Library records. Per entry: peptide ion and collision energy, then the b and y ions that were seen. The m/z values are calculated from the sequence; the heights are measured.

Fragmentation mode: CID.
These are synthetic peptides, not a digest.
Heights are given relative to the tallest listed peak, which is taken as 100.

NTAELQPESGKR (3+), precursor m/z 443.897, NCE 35
175.12 <1> <y1>
180.62 <1> <y3^2>
216.10 <21> <b2>
224.14 <2> <y4^2>
287.14 <3> <b3>
303.21 <1> <y2>
337.19 <31> <y6^2>
360.24 <2> <y3>
401.21 <6> <y7^2>
416.18 <3> <b4>
447.27 <6> <y4>
457.76 <23> <y8^2>
522.28 <44> <y9^2>
529.26 <2> <b5>
557.80 <100> <y10^2>
576.31 <1> <y5>
578.29 <1> <b11^2>
608.32 <7> <y11^2>
657.32 <1> <b6>
673.36 <22> <y6>
754.37 <1> <b7>
801.42 <1> <y7>
883.42 <1> <b8>
914.51 <1> <y8>
970.45 <1> <b9>
1114.59 <1> <y10>

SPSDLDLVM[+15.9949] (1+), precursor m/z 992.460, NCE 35
378.21 <1> <y3>
387.15 <5> <b4>
493.23 <3> <y4>
500.24 <8> <b5>
606.32 <2> <y5>
615.26 <32> <b6>
721.34 <2> <y6>
728.35 <42> <b7>
808.38 <4> <y7>
827.41 <100> <b8>
905.43 <1> <y8>

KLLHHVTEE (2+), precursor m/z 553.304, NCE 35
242.19 <5> <b2>
277.10 <13> <y2>
315.20 <1> <b5^2>
355.27 <6> <b3>
376.17 <4> <y6^2>
378.15 <7> <y3>
415.26 <8> <b7^2>
432.71 <11> <y7^2>
477.22 <5> <y4>
479.78 <100> <b8^2>
489.26 <77> <y8^2>
492.33 <9> <b4>
614.28 <6> <y5>
629.39 <7> <b5>
728.46 <6> <b6>
751.34 <6> <y6>
829.50 <27> <b7>
864.42 <10> <y7>
958.55 <81> <b8>
977.51 <7> <y8>

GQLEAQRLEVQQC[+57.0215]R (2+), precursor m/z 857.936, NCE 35
299.17 <2> <b3>
335.15 <3> <y2>
428.21 <7> <b4>
463.21 <8> <y3>
499.25 <2> <b5>
513.27 <4> <b9^2>
544.79 <3> <y8^2>
562.81 <2> <b10^2>
591.27 <25> <y4>
626.84 <5> <b11^2>
627.31 <5> <b6>
644.33 <100> <y10^2>
690.34 <72> <y5>
765.40 <7> <y12^2>
770.88 <4> <b13^2>
783.41 <27> <b7>
819.38 <35> <y6>
829.43 <4> <y13^2>
896.49 <16> <b8>
932.46 <45> <y7>
1025.54 <82> <b9>
1088.56 <2> <y8>
1124.61 <39> <b10>
1252.66 <26> <b11>
1380.72 <18> <b12>
1540.75 <10> <b13>

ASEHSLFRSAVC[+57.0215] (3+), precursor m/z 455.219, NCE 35
159.08 <1> <b2>
179.05 <13> <y1>
213.09 <1> <b4^2>
278.12 <2> <y2>
288.12 <1> <b3>
313.15 <1> <b6^2>
349.15 <1> <y3>
370.18 <1> <y6^2>
386.68 <1> <b7^2>
425.18 <1> <b4>
426.72 <1> <y7^2>
436.19 <1> <y4>
464.74 <1> <b8^2>
508.25 <1> <b9^2>
512.21 <1> <b5>
538.77 <1> <y9^2>
543.77 <5> <b10^2>
593.30 <100> <b11^2>
603.29 <1> <y10^2>
625.29 <1> <b6>
646.81 <1> <y11^2>
739.36 <1> <y6>
772.36 <1> <b7>
928.46 <1> <b8>
939.47 <1> <y8>
1015.50 <1> <b9>
1086.53 <1> <b10>

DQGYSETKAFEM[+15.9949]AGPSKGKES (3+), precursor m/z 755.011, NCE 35
235.09 <1> <y2>
244.09 <6> <b2>
301.11 <8> <b3>
318.17 <1> <y6^2>
363.19 <1> <y3>
366.70 <2> <y7^2>
395.21 <3> <y8^2>
420.21 <3> <y4>
430.73 <2> <y9^2>
455.20 <1> <b8^2>
464.18 <4> <b4>
504.24 <3> <y10^2>
548.30 <3> <y5>
551.21 <2> <b5>
564.25 <1> <b10^2>
568.77 <3> <y11^2>
628.78 <3> <b11^2>
635.34 <2> <y6>
642.30 <5> <y12^2>
677.82 <5> <y13^2>
680.25 <4> <b6>
732.39 <15> <y7>
741.87 <5> <y14^2>
766.32 <1> <b14^2>
781.30 <1> <b7>
789.41 <15> <y8>
792.39 <10> <y15^2>
814.85 <1> <b15^2>
856.91 <7> <y16^2>
860.45 <7> <y9>
900.43 <57> <y17^2>
909.39 <2> <b8>
922.41 <1> <b17^2>
950.92 <3> <b18^2>
980.43 <4> <b9>
981.96 <22> <y18^2>
1007.48 <4> <y10>
1010.47 <100> <y19^2>
1014.97 <23> <b19^2>
1074.50 <1> <y20^2>
1127.50 <3> <b10>
1136.53 <1> <y11>
1256.54 <3> <b11>
1283.59 <1> <y12>
1354.63 <1> <y13>
1403.58 <1> <b12>
1474.62 <1> <b13>
1531.64 <1> <b14>
1715.72 <1> <b16>

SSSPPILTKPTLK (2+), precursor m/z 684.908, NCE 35
260.20 <1> <y2>
262.10 <1> <b3>
344.22 <1> <y6^2>
359.16 <1> <b4>
361.24 <1> <y3>
456.21 <1> <b5>
456.26 <1> <b9^2>
457.31 <1> <y8^2>
458.30 <7> <y4>
505.83 <5> <y9^2>
554.36 <100> <y10^2>
569.29 <3> <b6>
586.39 <4> <y5>
597.88 <25> <y11^2>
641.39 <1> <y12^2>
687.44 <1> <y6>
783.42 <2> <b8>
800.52 <9> <y7>
911.52 <1> <b9>
913.61 <2> <y8>
1008.57 <1> <b10>
1010.66 <11> <y9>
1107.71 <5> <y10>
1109.62 <1> <b11>
1194.75 <1> <y11>
1222.70 <2> <b12>

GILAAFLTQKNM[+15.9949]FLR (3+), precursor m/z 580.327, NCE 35
171.11 <2> <b2>
175.12 <2> <y1>
218.14 <1> <y3^2>
284.20 <9> <b3>
288.20 <2> <y2>
348.68 <1> <y5^2>
355.23 <7> <b4>
412.73 <5> <y6^2>
426.27 <8> <b5>
435.27 <11> <y3>
476.76 <6> <y7^2>
522.32 <5> <b10^2>
527.28 <23> <y8^2>
573.34 <6> <b6>
579.34 <1> <b11^2>
652.86 <17> <b12^2>
657.36 <30> <y10^2>
686.42 <8> <b7>
692.87 <53> <y11^2>
696.35 <5> <y5>
726.39 <3> <b13^2>
728.39 <76> <y12^2>
782.93 <15> <b14^2>
784.93 <100> <y13^2>
787.47 <5> <b8>
824.44 <1> <y6>
841.48 <6> <y14^2>
915.53 <3> <b9>
952.50 <1> <y7>
1043.62 <1> <b10>
1053.55 <1> <y8>
1157.67 <1> <b11>